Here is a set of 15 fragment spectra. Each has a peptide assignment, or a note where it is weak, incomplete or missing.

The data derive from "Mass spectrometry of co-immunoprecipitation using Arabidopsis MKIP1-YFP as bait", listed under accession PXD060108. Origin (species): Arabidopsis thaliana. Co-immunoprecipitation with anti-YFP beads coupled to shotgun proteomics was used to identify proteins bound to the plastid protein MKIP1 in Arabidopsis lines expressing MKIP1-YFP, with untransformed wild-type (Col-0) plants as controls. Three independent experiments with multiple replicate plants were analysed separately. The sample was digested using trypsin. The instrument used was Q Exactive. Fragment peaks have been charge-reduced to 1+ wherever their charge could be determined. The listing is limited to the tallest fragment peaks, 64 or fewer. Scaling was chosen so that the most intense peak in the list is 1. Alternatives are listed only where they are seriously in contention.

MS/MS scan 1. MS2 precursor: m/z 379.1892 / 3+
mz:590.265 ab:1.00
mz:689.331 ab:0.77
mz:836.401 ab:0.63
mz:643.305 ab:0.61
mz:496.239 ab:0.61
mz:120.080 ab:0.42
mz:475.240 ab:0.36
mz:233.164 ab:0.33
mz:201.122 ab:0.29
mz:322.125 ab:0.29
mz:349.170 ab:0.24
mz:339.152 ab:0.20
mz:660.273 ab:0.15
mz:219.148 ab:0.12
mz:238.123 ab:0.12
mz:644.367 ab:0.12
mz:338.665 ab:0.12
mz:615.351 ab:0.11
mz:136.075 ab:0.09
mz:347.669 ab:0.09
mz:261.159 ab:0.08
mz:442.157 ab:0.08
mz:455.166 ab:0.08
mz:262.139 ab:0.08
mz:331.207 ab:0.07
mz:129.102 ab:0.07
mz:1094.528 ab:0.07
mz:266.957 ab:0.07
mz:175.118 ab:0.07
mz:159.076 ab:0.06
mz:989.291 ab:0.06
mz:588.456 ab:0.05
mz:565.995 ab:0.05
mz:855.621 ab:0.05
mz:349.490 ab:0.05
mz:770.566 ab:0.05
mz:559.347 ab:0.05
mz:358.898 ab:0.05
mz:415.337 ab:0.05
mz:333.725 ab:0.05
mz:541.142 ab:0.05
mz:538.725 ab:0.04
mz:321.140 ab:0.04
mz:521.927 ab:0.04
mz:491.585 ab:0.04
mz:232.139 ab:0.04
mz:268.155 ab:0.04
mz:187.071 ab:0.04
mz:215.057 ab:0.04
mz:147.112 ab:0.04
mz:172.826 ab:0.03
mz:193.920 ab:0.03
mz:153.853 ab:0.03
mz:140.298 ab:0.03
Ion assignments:
590.27  y4
689.33  y5
836.40  y6
643.31  b6-H2O
120.08  imm(F)
475.24  y3
233.16  internal IF-CO
238.12  y3²⁺
136.08  imm(Y)
261.16  internal IF
175.12  y1
159.08  a2
187.07  b2
Leading candidate: ADIFVDYHR
Confidence: confident, 99%
Could also be: -

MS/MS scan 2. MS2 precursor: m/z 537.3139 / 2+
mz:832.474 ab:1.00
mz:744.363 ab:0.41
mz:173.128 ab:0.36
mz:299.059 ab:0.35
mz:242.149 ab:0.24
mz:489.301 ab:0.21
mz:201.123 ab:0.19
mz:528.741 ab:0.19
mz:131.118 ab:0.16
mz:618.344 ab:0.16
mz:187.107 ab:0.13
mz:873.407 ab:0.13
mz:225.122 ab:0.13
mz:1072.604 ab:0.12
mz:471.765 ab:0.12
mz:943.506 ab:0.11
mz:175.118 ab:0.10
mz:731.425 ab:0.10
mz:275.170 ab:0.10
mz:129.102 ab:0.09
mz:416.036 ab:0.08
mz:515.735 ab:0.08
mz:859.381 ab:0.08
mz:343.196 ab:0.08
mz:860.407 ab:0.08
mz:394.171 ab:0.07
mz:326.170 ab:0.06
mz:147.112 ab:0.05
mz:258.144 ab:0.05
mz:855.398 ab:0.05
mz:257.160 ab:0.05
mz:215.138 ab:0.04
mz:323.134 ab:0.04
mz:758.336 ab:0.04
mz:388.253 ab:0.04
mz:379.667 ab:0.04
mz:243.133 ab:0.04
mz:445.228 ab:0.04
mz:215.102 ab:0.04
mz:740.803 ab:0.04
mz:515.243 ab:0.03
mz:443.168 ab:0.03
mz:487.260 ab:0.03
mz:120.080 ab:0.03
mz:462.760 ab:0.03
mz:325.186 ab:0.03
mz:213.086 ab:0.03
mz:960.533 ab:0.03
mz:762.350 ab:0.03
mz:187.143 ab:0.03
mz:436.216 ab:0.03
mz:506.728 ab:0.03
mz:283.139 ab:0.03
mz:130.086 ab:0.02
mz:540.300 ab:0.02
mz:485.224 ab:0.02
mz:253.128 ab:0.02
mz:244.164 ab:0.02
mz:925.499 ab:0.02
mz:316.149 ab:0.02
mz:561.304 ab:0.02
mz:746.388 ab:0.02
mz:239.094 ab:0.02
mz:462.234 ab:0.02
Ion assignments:
832.47  y7
242.15  b2
489.30  y4
618.34  y5
225.12  b2-NH3
471.77  y8-H2O²⁺
943.51  y8-NH3
731.43  y6
275.17  y2
129.10  y1-H2O
343.20  b3
326.17  b3-NH3
147.11  y1
258.14  y2-NH3
257.16  y2-H2O
215.14  internal TL
388.25  y3
243.13  internal LE
445.23  internal TLET
325.19  b3-H2O
960.53  y8
187.14  internal TL-CO
130.09  y1-NH3
Leading candidate: LQTLETLQK
Confidence: confident, 99%
Could also be: -

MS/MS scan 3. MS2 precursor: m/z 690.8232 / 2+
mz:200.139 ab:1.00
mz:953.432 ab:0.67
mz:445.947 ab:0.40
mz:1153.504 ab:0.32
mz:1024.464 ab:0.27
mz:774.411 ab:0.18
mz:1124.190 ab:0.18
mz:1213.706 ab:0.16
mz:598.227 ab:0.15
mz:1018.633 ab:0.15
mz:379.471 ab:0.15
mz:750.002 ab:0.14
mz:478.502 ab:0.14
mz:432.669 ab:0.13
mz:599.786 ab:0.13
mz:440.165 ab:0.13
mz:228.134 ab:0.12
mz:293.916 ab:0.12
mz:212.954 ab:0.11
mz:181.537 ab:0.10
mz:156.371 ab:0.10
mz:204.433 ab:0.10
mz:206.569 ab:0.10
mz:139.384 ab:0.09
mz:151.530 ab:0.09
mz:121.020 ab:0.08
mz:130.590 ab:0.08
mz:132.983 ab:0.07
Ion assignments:
200.14  a2
953.43  y8
1153.50  y10
1024.46  y9
228.13  b2
Leading candidate: NLEANYQENGTK
Confidence: probable, 90%
Could also be: -

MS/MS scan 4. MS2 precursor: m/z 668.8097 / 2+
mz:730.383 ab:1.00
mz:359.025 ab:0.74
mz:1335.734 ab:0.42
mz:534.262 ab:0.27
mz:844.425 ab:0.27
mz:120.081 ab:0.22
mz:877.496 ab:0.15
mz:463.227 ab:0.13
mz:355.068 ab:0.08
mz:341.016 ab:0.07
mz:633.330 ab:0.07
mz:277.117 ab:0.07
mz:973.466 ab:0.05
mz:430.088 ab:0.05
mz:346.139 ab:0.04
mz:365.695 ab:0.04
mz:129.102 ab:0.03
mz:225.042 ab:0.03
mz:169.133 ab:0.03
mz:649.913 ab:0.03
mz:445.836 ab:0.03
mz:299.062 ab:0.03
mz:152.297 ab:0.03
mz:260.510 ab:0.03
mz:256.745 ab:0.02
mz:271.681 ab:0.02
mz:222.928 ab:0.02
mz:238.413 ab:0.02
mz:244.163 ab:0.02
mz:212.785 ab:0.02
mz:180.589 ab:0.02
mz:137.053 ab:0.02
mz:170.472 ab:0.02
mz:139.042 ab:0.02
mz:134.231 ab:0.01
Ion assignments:
730.38  y8
534.26  y6
844.43  y9
120.08  imm(F)
463.23  y5
633.33  y7
277.12  internal FE
973.47  y10
346.14  b3-H2O
365.70  y8²⁺
Leading candidate: ESFENPVAGSGSR
Confidence: confident, 98%
Could also be: -

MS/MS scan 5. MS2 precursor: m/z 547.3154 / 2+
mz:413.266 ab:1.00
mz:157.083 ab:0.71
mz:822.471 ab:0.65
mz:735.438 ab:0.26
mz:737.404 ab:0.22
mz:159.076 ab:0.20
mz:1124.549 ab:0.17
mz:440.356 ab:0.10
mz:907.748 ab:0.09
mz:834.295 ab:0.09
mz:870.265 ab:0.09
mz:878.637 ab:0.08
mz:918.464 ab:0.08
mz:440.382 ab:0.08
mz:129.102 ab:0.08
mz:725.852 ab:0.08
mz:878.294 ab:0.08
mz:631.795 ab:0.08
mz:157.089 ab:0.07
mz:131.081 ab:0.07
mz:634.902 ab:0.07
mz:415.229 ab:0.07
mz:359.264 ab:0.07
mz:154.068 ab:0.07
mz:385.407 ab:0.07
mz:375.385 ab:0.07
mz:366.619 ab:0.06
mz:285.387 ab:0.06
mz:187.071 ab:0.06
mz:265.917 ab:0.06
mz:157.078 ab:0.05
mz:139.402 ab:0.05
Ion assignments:
822.47  y8
735.44  y7
159.08  b2
129.10  y1-H2O
131.08  a2
359.26  y3
Leading candidate: SAISSFAAVIK
Confidence: probable, 90%
Could also be: -

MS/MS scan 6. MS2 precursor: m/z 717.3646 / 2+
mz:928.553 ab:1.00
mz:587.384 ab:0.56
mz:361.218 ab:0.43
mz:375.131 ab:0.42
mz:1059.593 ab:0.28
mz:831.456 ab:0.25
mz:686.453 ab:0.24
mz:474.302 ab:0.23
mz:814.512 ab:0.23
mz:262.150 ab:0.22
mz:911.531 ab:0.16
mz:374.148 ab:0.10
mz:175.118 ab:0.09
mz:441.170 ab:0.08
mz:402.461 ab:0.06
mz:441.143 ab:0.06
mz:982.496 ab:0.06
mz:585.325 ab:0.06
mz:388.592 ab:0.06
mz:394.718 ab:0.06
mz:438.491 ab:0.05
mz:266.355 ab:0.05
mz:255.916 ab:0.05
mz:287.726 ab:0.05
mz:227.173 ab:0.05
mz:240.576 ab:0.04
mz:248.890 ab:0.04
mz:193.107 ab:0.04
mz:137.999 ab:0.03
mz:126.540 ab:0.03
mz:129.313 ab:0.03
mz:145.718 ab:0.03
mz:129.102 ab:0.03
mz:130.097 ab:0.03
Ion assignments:
928.55  y8
587.38  y5
361.22  y3
375.13  b3
1059.59  y9
686.45  y6
474.30  y4
814.51  y7
262.15  y2
911.53  y8-NH3
374.15  internal QMN
175.12  y1
585.33  y10-H2O²⁺
227.17  internal LI
Leading candidate: MDQMNQVLIVSR
Confidence: confident, 99%
Could also be: -

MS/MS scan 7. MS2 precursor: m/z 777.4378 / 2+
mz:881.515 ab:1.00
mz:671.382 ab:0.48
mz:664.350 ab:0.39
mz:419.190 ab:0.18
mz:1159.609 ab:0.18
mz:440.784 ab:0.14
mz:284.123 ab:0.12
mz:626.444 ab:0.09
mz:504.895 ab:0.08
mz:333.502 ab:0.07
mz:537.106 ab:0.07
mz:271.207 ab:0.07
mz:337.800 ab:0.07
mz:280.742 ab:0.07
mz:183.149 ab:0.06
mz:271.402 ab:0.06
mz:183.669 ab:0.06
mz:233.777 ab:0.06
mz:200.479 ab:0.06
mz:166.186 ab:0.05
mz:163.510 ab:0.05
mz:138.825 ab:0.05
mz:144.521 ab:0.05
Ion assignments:
881.52  y8
671.38  y6
664.35  y12²⁺
1159.61  y10
284.12  internal PAD
Leading candidate: LLPADYPIPIASQR
Confidence: probable, 90%
Could also be: -

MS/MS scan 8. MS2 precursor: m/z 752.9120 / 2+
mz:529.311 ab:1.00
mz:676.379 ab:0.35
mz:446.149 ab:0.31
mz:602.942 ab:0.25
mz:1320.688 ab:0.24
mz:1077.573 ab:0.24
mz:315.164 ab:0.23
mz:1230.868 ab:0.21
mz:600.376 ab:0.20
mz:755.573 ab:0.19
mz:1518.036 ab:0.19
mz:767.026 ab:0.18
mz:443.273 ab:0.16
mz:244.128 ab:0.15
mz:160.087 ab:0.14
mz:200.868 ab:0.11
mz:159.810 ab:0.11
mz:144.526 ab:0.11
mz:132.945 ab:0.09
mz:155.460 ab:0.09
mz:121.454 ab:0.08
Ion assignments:
529.31  y4
676.38  y5
1320.69  y12
1077.57  y9
315.16  internal SVQ
244.13  internal SGV
Leading candidate: ALSGVSSVQFPWVK
Confidence: probable, 90%
Could also be: -

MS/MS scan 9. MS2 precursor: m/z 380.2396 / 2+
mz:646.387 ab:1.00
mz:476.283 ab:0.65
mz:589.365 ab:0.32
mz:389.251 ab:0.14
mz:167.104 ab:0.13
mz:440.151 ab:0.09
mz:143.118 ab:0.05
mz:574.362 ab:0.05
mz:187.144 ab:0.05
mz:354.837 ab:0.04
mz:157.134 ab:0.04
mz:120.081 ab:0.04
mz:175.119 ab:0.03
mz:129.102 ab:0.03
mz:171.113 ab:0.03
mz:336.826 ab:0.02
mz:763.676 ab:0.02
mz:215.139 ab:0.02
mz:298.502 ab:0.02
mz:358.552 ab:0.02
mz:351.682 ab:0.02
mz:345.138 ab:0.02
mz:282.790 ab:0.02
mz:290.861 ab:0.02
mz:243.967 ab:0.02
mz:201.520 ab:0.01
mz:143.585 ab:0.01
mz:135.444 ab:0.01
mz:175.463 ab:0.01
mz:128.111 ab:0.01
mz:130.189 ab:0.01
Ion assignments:
646.39  y6
476.28  y4
589.37  y5
389.25  y3
143.12  a2
187.14  internal LT-CO
175.12  y1
171.11  b2
215.14  internal LT
Leading candidate: LGLSLTR
Confidence: confident, 98%
Could also be: -

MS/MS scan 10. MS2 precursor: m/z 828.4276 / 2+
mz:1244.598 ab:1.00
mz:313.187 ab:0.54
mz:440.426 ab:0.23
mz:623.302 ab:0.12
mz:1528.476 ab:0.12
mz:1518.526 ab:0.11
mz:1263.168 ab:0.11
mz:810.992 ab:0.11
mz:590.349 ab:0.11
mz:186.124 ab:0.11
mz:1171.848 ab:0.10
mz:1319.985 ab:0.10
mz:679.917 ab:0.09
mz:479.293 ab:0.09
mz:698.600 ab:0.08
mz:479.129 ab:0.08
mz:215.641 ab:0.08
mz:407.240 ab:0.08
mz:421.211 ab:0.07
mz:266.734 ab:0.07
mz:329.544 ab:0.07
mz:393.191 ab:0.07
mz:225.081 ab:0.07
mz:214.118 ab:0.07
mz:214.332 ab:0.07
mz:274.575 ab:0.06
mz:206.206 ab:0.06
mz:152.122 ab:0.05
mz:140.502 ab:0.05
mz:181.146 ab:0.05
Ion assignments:
1244.60  y11
313.19  b3
186.12  a2
214.12  b2
Leading candidate: NVVVPNLESAIDEEK
Confidence: possible, 60%
Could also be: other - possible, 40%

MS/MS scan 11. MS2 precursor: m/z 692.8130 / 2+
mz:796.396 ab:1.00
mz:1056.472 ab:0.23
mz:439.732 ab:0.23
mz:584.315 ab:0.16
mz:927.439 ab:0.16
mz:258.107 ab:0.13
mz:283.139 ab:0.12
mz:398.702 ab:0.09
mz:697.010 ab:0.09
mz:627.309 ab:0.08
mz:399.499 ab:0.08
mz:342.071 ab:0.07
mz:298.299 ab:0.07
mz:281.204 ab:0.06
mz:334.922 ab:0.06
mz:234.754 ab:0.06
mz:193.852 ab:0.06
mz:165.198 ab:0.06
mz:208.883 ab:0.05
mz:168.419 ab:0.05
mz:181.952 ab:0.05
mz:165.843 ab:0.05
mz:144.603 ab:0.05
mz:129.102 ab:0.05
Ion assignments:
796.40  y6
1056.47  y8
584.32  y4
927.44  y7
258.11  b3
398.70  y6²⁺
Leading candidate: EAGAEMPDYFVR
Confidence: probable, 90%
Could also be: -

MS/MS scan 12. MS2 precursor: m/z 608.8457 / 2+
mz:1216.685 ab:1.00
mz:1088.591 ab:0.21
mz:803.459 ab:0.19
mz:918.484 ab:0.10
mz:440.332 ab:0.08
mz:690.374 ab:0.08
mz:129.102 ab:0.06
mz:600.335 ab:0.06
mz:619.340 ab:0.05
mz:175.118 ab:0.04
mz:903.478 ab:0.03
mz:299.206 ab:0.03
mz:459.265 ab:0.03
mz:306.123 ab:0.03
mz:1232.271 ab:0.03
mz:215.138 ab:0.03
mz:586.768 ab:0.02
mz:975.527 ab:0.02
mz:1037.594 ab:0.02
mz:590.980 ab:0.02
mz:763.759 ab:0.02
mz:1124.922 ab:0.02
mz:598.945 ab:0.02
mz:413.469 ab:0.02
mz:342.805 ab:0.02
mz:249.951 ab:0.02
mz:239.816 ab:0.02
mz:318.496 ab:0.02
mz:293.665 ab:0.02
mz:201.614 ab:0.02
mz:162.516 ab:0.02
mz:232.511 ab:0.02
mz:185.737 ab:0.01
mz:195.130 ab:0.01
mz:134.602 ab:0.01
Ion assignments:
1216.69  precursor
1088.59  y10
803.46  y7
918.48  y8
690.37  y6
600.34  precursor-NH3²⁺
619.34  y5
175.12  y1
299.21  b3
Leading candidate: KGIDLATTLER
Confidence: confident, 99%
Could also be: -

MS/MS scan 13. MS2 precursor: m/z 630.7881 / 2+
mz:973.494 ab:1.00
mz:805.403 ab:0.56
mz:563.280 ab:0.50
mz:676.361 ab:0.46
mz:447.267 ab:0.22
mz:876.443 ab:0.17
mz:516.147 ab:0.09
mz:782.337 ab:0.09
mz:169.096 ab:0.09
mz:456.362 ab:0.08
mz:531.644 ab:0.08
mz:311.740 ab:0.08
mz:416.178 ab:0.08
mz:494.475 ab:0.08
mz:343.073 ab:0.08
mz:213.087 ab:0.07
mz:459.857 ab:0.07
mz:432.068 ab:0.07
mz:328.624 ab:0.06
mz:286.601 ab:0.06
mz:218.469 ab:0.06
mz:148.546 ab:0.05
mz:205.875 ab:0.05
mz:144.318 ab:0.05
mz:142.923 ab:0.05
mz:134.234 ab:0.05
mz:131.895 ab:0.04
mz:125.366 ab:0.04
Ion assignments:
973.49  y9
805.40  y7
563.28  y5
676.36  y6
876.44  y8
169.10  internal PA
213.09  internal DP
Leading candidate: GDDPAEISNQSK
Confidence: probable, 90%
Could also be: -

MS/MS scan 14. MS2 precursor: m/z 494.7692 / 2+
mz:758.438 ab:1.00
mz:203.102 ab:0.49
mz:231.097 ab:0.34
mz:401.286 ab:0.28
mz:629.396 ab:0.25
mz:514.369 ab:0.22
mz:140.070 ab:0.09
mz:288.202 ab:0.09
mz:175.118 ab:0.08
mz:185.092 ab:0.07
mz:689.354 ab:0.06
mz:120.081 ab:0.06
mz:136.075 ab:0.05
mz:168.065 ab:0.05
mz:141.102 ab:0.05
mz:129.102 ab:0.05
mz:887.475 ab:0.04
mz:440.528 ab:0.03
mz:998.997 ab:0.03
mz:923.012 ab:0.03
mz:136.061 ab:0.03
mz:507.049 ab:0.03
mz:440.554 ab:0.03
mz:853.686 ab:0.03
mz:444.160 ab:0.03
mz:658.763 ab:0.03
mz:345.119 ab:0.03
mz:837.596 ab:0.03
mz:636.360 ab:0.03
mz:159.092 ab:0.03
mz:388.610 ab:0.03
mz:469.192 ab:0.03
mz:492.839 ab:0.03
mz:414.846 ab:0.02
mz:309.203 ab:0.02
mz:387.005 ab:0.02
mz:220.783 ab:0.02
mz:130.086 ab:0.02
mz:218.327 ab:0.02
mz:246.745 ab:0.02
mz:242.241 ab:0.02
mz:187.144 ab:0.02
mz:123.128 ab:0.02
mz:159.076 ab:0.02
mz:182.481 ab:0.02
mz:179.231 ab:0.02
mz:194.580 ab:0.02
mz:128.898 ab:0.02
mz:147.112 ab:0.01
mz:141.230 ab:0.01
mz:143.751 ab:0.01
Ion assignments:
758.44  y6
203.10  a2
231.10  b2
401.29  y3
629.40  y5
514.37  y4
288.20  y2
175.12  y1
887.48  y7
Leading candidate: TEEDILLR
Confidence: confident, 99%
Could also be: -

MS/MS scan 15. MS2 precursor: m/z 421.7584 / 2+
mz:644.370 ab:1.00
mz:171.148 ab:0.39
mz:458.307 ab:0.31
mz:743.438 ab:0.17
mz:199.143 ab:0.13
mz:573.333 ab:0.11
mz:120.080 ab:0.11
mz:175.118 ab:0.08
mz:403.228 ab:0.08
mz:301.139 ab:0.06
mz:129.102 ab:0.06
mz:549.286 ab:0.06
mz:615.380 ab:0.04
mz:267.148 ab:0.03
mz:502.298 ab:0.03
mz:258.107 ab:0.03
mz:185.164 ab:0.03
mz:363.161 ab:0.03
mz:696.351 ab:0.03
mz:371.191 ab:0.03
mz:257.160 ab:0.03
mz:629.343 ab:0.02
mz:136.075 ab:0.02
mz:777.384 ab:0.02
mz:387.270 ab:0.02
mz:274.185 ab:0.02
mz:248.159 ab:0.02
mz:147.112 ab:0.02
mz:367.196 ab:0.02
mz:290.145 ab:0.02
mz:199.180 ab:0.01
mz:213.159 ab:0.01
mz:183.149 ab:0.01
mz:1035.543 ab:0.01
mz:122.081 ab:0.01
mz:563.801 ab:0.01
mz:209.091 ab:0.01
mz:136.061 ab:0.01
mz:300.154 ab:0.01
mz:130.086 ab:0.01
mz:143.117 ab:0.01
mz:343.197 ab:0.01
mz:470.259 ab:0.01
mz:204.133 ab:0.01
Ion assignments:
644.37  y6
171.15  a2
458.31  y4
743.44  y7
199.14  b2
573.33  y5
175.12  y1
258.11  internal ADA
185.16  internal LV-CO
371.19  internal ADAL
257.16  y2-NH3
387.27  y3
274.19  y2
367.20  b4-H2O
213.16  internal LV
300.15  internal DAL
Leading candidate: VVADALVR
Confidence: confident, 99%
Could also be: -